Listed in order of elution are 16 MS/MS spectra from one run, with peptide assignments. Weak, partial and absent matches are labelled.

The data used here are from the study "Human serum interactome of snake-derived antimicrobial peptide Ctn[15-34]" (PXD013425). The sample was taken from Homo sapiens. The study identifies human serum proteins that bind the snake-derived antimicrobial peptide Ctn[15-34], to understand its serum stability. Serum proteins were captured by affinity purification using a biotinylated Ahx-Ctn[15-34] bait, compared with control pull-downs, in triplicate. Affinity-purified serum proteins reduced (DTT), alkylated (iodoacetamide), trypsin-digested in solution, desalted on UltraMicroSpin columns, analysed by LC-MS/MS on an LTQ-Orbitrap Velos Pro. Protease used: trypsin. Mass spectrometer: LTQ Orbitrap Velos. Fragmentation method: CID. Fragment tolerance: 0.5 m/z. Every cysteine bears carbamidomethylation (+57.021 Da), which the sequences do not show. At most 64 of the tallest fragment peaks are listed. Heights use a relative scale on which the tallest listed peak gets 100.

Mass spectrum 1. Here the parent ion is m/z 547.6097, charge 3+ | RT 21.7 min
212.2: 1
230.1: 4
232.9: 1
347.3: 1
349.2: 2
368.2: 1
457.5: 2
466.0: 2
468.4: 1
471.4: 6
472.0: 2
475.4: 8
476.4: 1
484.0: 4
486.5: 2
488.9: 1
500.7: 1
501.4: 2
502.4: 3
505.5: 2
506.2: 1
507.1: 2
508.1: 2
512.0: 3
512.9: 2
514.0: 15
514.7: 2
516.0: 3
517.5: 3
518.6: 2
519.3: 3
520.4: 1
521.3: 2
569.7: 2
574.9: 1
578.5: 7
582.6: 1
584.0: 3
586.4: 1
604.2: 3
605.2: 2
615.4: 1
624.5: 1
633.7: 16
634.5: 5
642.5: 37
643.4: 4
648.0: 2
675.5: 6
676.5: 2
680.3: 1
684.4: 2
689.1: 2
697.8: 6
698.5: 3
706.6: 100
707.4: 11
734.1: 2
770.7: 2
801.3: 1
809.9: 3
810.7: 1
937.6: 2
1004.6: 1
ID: TKKQELSEAEQATR with a sodium ion in place of a proton (+21.982 Da) (unlocalised), 90%
What each peak is:
604.2 y5+
675.5 y6+
578.5 y10++
642.5 y11++
706.6 y12++
514.0 y13+++
230.1 b2+
519.3 b9++
584.0 b10++
648.0 b11++
734.1 b13++
633.7 y11-H2O++ or y11-NH3++
605.2 y5+ isotope
676.5 y6+ isotope

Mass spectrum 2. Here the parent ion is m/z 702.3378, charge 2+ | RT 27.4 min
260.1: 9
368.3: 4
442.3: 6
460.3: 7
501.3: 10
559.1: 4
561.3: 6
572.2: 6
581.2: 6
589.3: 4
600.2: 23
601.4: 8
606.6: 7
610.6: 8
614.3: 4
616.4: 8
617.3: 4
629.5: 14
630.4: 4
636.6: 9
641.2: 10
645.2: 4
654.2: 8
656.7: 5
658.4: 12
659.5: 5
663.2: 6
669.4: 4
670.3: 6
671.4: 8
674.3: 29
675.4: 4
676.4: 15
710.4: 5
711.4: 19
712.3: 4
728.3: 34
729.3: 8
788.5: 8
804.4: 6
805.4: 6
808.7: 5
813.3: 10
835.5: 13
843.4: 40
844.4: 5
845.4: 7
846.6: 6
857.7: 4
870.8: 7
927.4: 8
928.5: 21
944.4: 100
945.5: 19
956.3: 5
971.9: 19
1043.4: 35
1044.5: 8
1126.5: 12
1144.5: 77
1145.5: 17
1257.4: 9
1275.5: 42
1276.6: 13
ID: KMTVTDQVN[-17.0265]CPK, 70%
What each peak is:
501.3 y4+
600.2 y5+
728.3 y6+
843.4 y7+
944.4 y8+
1043.4 y9+
1144.5 y10+
1275.5 y11+
260.1 b2+
460.3 b4+
561.3 b5+
676.4 b6+
804.4 b7+
710.4 y6-H2O+
711.4 y6-NH3+
927.4 y8-NH3+
1126.5 y10-H2O+
442.3 b4-H2O+
658.4 b6-H2O+
629.5 b11++ or y11-H2O++
601.4 y5+ isotope
659.5 b6-H2O+ isotope
712.3 y6-NH3+ isotope
729.3 y6+ isotope
844.4 y7+ isotope
945.5 y8+ isotope
1044.5 y9+ isotope
1145.5 y10+ isotope
1276.6 y11+ isotope

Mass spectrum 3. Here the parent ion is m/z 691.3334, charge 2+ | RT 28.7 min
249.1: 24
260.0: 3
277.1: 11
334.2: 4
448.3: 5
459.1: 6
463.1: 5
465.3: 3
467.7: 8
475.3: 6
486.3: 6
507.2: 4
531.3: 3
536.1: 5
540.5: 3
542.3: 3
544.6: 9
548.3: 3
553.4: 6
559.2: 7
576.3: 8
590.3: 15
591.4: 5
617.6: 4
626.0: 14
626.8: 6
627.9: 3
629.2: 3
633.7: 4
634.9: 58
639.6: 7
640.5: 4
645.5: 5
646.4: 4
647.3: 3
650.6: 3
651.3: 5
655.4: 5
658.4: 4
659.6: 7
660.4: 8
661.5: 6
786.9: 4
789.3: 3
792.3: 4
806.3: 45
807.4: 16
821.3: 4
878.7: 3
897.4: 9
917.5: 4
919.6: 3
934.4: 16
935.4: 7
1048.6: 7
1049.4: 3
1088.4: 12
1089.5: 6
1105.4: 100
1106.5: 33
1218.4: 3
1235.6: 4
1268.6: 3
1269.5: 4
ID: IYGNQDTS[+27.9949]SQLK, 75%; alternatively IYGNQDTSS[+27.9949]QLK, 15%
What each peak is (top candidate):
475.3 y4+
590.3 y5+
806.3 y7+
934.4 y8+
467.7 y8++
1048.6 y9+
1105.4 y10+
1268.6 y11+
634.9 y11++
277.1 b2+
334.2 b3+
448.3 b4+
576.3 b5+
792.3 b7+
1235.6 b11+
789.3 y7-NH3+
917.5 y8-NH3+
1088.4 y10-NH3+
626.0 y11-H2O++
559.2 b5-NH3+
1218.4 b11-NH3+
249.1 a2+
548.3 a5+
591.4 y5+ isotope
807.4 y7+ isotope
935.4 y8+ isotope
1049.4 y9+ isotope
1089.5 y10-NH3+ isotope
1106.5 y10+ isotope

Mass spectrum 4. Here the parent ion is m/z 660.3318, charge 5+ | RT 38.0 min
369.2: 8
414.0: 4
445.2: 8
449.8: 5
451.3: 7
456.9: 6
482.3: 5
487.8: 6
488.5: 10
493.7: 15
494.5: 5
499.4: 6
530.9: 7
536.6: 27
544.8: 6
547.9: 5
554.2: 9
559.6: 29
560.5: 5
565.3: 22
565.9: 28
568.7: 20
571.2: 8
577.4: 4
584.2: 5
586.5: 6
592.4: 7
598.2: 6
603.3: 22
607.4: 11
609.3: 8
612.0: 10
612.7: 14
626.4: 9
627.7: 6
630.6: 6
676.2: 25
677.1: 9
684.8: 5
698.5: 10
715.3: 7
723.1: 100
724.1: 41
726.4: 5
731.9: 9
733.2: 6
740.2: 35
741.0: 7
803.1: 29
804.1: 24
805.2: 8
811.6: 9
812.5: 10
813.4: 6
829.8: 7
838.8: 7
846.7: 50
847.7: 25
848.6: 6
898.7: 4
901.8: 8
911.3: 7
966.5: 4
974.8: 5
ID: KGHVLFRPTVSQQQSCPTCSTSLLN[-17.0265]GHFK, 35%
What each peak is:
488.5 y4+
698.5 y6+
811.6 y7+
898.7 y8+
723.1 y13++
803.1 y14++
846.7 y15++
974.8 y17++
568.7 b10++
612.0 b11++
676.2 b12++
740.2 b13++
536.6 b14+++

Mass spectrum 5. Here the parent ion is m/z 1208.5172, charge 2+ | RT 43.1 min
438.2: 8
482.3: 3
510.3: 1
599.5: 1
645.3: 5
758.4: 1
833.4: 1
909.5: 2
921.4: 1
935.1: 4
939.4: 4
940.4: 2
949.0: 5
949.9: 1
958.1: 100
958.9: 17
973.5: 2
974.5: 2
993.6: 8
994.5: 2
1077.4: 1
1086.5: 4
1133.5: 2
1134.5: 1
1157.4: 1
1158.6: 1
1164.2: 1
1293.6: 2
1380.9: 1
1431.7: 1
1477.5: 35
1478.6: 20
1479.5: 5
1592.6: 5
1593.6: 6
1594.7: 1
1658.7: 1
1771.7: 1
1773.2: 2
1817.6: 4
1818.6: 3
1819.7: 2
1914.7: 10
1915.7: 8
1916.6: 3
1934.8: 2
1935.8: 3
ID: MLADAPPQDPSCCSGALYYGS[+27.9949]K, 85%
What each peak is:
482.3 y4+
645.3 y5+
973.5 y9+
1133.5 y10+
1477.5 y13+
1592.6 y14+
1817.6 y16+
909.5 y16++
1914.7 y17+
958.1 y17++
993.6 y18++
1086.5 y20++
939.4 b9+
1658.7 b16+
1771.7 b17+
1934.8 b18+
949.0 y17-H2O++
940.4 b9+ isotope
1134.5 y10+ isotope
1478.6 y13+ isotope
1593.6 y14+ isotope
1818.6 y16+ isotope
1915.7 y17+ isotope
1935.8 b18+ isotope

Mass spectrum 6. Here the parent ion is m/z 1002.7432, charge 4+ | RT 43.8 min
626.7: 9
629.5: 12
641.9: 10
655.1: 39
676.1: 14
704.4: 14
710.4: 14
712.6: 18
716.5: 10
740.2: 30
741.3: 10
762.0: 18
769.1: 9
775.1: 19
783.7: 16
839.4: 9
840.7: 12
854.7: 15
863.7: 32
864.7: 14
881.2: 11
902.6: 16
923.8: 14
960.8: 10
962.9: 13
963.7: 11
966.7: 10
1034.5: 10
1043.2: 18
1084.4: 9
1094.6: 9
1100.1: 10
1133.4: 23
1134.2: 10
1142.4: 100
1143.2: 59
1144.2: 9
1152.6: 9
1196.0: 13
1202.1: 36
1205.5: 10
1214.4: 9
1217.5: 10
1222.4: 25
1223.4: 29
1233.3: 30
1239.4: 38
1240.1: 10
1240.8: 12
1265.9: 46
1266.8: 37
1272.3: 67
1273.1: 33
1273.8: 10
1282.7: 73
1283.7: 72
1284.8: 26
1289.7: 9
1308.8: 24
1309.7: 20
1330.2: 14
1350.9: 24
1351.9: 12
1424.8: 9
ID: GHVLFRPTVSQQQSCPTCSTSLLN[+0.9840]GHFKVTYDVSR, 85%
What each peak is:
839.4 y7+
1308.8 y11+
655.1 y11++
769.1 y13++
1043.2 y18++
1142.4 y20++
1265.9 y22++
1239.4 y32+++
1272.3 y33+++
710.4 b6+
1094.6 b10+
676.1 b12++
863.7 b15++
740.2 y6+ or b13++
962.9 y17++ or b17++
1350.9 b24++ or b12+
1309.7 y11+ isotope

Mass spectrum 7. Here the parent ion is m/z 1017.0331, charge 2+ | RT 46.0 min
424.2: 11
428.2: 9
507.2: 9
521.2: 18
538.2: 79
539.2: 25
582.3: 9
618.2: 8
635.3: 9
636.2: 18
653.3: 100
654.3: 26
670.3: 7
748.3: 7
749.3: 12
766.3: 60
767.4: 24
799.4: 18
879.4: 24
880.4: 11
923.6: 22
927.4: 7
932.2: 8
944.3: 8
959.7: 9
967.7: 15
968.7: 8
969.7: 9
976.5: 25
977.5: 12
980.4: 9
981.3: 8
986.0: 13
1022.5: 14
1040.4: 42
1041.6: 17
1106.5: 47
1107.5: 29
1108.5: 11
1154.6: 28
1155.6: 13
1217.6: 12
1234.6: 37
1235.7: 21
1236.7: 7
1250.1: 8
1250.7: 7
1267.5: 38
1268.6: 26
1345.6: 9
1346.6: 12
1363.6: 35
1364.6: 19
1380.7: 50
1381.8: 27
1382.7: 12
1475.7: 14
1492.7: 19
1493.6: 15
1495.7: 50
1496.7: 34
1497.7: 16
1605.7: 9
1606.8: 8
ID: VAQELEEKLNILN[+0.9840]NNYK, 85%; alternatively VAQELEEKLNILNN[+0.9840]NYK, 10%
What each peak is (top candidate):
424.2 y3+
538.2 y4+
766.3 y6+
879.4 y7+
1106.5 y9+
1234.6 y10+
1363.6 y11+
1492.7 y12+
1605.7 y13+
932.2 y15++
967.7 y16++
428.2 b4+
670.3 b6+
799.4 b7+
927.4 b8+
1040.4 b9+
1154.6 b10+
1267.5 b11+
1380.7 b12+
1495.7 b13+
635.3 y5-H2O+
636.2 y5-NH3+
748.3 y6-H2O+
749.3 y6-NH3+
1217.6 y10-NH3+
1345.6 y11-H2O+
1346.6 y11-NH3+
1475.7 y12-NH3+
1022.5 b9-H2O+
1250.7 b11-NH3+
521.2 y4-NH3+ or b9++
653.3 y5+ or b6-NH3+
539.2 y4+ isotope
767.4 y6+ isotope
880.4 y7+ isotope
1041.6 b9+ isotope
1107.5 y9+ isotope
1155.6 b10+ isotope
1235.7 y10+ isotope
1268.6 b11+ isotope
1364.6 y11+ isotope
1381.8 b12+ isotope
1493.6 y12+ isotope
1496.7 b13+ isotope
1606.8 y13+ isotope

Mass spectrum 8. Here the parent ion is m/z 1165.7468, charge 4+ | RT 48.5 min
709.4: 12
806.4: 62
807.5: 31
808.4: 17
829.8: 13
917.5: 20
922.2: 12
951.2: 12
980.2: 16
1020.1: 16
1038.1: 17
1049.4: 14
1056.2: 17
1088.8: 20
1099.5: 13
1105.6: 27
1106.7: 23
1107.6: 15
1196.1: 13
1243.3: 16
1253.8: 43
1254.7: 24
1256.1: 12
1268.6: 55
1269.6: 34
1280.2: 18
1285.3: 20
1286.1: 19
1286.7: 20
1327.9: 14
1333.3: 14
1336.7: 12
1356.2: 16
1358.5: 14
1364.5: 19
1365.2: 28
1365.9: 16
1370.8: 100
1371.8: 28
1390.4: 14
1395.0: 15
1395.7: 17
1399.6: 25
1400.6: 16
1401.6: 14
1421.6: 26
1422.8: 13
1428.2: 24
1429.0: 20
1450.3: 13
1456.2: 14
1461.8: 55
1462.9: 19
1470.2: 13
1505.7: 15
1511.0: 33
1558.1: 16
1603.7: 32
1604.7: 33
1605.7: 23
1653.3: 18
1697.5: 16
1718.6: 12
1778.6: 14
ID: MFTTAPDQVDKEDEDFQESNKMHSMN[+0.9840]GFMYGNQPGLTMCK, 60%; alternatively MFTTAPDQVDKEDEDFQESNKMHSMNGFMYGNQPGLTMCK selected as M+1, 15%
What each peak is (top candidate):
709.4 y6+
806.4 y7+
1105.6 y10+
1268.6 y11+
1399.6 y12+
1603.7 y14+
917.5 y8-NH3+
807.5 y7+ isotope
1106.7 y10+ isotope
1269.6 y11+ isotope
1400.6 y12+ isotope
1604.7 y14+ isotope

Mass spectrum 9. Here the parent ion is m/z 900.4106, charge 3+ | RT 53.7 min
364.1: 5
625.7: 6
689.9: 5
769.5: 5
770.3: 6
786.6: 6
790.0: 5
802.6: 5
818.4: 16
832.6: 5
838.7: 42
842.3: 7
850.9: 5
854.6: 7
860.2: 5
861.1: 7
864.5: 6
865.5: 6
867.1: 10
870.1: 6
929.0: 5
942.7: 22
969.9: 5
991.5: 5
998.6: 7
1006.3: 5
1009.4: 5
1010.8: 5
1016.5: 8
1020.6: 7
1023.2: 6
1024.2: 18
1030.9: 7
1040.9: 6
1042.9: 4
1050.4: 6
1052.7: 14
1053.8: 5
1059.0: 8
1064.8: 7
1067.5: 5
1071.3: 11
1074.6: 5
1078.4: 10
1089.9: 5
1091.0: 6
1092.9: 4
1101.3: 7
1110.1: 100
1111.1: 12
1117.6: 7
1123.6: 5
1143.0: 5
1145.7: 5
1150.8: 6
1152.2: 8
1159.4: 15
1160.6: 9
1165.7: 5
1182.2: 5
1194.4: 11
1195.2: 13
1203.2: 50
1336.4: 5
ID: MYSVN[+0.9840]GYTFGSLPGLSM[+15.9949]CAEDRVK, 80%; alternatively MYSVN[+0.9840]GYTFGSLP[+15.9949]GLSMCAEDRVK, 5%
What each peak is (top candidate):
1024.2 y8+
689.9 y12++
790.0 y14++
818.4 y15++
942.7 y17++
1052.7 y19++
1110.1 y20++
1159.4 y21++
1203.2 y22++
838.7 b16++
860.2 y7-NH3+
1006.3 y8-H2O+
1194.4 y22-NH3++ or y22-H2O++

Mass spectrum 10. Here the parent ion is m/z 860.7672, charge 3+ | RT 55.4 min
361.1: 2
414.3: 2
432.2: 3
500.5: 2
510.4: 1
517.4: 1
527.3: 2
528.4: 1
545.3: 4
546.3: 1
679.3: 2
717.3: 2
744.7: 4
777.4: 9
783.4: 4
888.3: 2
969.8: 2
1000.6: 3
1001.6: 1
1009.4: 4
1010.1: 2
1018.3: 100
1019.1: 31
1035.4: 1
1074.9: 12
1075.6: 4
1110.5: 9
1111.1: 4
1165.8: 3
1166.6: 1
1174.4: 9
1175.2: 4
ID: TMQALPYSTVGN[+0.9840]SNN[+0.9840]YLHLSVLR, 30%; alternatively TMQALPYSTVGNSN[+0.9840]N[+0.9840]YLHLSVLR, 25%; alternatively TMQALPYSTVGN[+0.9840]SN[+0.9840]NYLHLSVLR, 20%; alternatively TMQALPYSTVGNSNN[+0.9840]YLHLSVLR selected as M+1, 10%
What each peak is (top candidate):
1000.6 y8+
1018.3 y18++
1074.9 y19++
1110.5 y20++
1174.4 y21++
783.4 y21+++
432.2 b4+
545.3 b5+
1165.8 y21-H2O++
527.3 b5-H2O+
777.4 a7+ or y21-H2O+++
528.4 b5-H2O+ isotope
546.3 b5+ isotope
1001.6 y8+ isotope

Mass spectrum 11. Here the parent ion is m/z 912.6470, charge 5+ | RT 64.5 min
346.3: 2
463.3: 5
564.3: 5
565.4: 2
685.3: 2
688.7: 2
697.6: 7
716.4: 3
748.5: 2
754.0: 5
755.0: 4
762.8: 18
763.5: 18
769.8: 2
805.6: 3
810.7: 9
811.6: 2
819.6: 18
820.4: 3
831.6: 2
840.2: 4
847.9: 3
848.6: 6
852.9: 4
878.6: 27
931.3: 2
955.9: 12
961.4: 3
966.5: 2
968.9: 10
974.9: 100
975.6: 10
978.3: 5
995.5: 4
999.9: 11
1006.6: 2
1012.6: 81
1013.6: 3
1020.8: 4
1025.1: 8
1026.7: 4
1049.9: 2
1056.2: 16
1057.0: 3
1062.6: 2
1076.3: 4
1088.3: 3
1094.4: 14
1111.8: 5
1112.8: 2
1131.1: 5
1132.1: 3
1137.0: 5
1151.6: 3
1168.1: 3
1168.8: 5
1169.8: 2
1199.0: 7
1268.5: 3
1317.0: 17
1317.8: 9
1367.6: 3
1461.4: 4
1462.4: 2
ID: HLIVTPSGCGEQNMIGMTPTVIAVHYLDETEQ[+0.9840]WEKFGLEK, 55%; alternatively HLIVTPSGCGEQNMIGMTPTVIAVHYLDETEQWEKFGLEK selected as M+1, 20%
What each peak is (top candidate):
1317.0 y22++
878.6 y22+++
1367.6 y23++
955.9 y24+++
974.9 y25+++
1094.4 y28+++
463.3 b4+
564.3 b5+
748.5 b7+
805.6 b8+
1151.6 b11+
819.6 b15++
346.3 b3-H2O+
810.7 b15-H2O++
762.8 b14++ or y12++
565.4 b5+ isotope

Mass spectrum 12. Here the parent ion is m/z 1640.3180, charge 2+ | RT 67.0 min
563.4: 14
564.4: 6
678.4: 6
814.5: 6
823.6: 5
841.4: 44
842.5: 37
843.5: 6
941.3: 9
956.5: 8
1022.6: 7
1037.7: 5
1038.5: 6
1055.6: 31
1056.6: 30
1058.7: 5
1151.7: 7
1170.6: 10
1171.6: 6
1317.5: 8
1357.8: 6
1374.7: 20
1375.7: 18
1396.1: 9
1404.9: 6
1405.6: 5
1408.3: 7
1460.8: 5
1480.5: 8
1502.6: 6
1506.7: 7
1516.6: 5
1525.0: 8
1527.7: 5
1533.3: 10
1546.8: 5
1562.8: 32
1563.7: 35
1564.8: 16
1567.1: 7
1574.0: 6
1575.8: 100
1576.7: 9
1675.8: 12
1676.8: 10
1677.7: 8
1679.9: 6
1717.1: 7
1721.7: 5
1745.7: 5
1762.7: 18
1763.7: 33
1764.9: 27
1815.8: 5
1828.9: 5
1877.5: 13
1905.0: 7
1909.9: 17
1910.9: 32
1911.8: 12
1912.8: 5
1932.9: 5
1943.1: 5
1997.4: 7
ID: NVKENIQDN[+0.9840]ISLFSLGMGFDVDYDFLKR selected as M+1, 80%
What each peak is:
563.4 y4+
678.4 y5+
841.4 y6+
956.5 y7+
1055.6 y8+
1170.6 y9+
1317.5 y10+
1374.7 y11+
1562.8 y13+
1675.8 y14+
1762.7 y15+
1909.9 y16+
1404.9 y24++
1533.3 y26++
941.3 b8+
1717.1 b15+
1905.0 b17+
823.6 y6-H2O+
1037.7 y8-H2O+
1357.8 y11-NH3+
1745.7 y15-NH3+
1151.7 b10-H2O+
1575.8 a14+
564.4 y4+ isotope
1171.6 y9+ isotope
1375.7 y11+ isotope
1563.7 y13+ isotope
1676.8 y14+ isotope

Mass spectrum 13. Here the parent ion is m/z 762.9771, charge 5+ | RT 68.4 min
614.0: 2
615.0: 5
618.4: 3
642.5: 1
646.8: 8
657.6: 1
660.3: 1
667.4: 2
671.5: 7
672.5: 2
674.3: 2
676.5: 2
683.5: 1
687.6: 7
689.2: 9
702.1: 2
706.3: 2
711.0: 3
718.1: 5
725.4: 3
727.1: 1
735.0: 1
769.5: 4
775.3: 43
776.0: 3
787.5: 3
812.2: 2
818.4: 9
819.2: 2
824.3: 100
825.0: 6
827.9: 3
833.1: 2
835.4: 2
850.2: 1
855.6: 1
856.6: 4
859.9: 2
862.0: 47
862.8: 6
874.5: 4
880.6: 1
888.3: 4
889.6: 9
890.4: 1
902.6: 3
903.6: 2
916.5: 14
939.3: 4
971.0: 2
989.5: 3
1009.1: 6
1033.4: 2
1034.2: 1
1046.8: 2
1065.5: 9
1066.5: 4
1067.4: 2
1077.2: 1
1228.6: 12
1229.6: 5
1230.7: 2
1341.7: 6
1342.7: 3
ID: VYLQGLIDCYLFGNSSTVLEDSKSNEKAEEWGR selected as M+3, 75%; alternatively VYLQGLIDCYLFGN[+0.9840]SSTVLEDSKSNEKAEEWGR selected as M+2, 10%
What each peak is (top candidate):
889.6 y15++
989.5 y17++
689.2 y18+++
775.3 y21+++
824.3 y22+++
862.0 y23+++
674.3 b6+
787.5 b7+
902.6 b8+
818.4 y22-H2O+++ or y22-NH3+++

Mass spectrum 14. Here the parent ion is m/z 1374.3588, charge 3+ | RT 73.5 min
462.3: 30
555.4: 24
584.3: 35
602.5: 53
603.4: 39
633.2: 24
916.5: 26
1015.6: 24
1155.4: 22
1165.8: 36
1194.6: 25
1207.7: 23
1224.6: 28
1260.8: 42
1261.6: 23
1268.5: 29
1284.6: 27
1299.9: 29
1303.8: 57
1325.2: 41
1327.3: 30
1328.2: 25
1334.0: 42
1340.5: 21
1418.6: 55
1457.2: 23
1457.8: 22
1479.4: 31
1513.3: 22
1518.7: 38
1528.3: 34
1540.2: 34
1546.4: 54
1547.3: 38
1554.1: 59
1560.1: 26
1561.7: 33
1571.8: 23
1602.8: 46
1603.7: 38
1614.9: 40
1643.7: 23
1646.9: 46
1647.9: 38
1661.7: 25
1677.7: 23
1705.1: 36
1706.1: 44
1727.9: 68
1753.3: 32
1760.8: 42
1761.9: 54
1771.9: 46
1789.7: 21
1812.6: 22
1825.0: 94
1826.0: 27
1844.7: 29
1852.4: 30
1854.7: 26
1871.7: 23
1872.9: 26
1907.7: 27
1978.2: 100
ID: NNNEKDMALTAFVLISLQEAKDICEEQVNSLPGSITK selected as M+1, 25%; alternatively NNNEKDMALTAFVLISLQ[+0.9840]EAKDICEEQVNSLPGSITK, 10%
What each peak is (top candidate):
602.5 y6+
916.5 y9+
1015.6 y10+
1789.7 y16+
1760.8 y32++
1825.0 y33++
1761.9 b16+
1871.7 b34-H2O++
1561.7 y14+ or b14+
1602.8 b28++ or y29++

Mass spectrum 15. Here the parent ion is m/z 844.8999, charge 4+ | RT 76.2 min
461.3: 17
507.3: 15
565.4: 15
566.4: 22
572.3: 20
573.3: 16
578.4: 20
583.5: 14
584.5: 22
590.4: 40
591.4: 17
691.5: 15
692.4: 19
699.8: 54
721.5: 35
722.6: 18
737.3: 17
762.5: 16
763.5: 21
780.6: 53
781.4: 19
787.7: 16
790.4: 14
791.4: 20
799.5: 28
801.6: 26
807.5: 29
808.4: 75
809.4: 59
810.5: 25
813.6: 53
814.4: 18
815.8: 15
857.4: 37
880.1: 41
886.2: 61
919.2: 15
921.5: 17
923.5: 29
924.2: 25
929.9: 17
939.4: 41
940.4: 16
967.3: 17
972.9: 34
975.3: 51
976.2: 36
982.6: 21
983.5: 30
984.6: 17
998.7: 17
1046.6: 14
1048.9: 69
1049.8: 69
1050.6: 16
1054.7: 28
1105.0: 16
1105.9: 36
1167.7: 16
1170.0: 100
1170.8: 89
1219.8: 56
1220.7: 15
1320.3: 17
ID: GRFPLYNLGFGHNVDFNFLEVMSMENN[+0.9840]GR selected as M+1, 40%; alternatively GRFPLYNLGFGHNVDFN[+0.9840]FLEVMSMENN[+0.9840]GR, 20%; alternatively GRFPLYNLGFGHN[+0.9840]VDFNFLEVMSMENN[+0.9840]GR, 15%
What each peak is (top candidate):
461.3 y4+
590.4 y5+
721.5 y6+
808.4 y7+
939.4 y8+
1167.7 y10+
584.5 y10++
583.5 b10++
975.3 b17++
699.8 b18+++
1170.0 b20++
886.2 b23+++
972.9 b25+++
572.3 y5-H2O+
790.4 y7-H2O+
791.4 y7-NH3+
921.5 y8-H2O+
1048.9 b18++ or b27+++
591.4 y5+ isotope
722.6 y6+ isotope
940.4 y8+ isotope

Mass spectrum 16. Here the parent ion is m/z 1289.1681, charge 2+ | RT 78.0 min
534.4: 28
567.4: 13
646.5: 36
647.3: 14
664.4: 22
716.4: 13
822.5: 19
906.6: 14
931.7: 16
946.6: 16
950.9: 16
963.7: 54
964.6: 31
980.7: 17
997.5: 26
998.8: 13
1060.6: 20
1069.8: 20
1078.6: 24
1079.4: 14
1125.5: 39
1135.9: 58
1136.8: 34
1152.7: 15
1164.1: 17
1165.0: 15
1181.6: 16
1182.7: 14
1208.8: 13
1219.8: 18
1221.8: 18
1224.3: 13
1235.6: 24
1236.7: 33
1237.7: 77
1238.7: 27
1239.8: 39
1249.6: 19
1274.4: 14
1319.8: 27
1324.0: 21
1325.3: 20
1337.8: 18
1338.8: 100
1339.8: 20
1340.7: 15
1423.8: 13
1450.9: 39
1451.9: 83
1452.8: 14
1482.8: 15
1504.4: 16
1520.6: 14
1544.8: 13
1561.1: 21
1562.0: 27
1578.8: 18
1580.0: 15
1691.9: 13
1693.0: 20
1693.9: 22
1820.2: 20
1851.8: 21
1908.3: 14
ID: FKTYELTLKDVQNILMYWDR selected as M+1, 40%
What each peak is:
1238.7 y9+
1337.8 y10+
1693.9 y13+
1239.8 b10+
1338.8 b11+
1339.8 b11+ isotope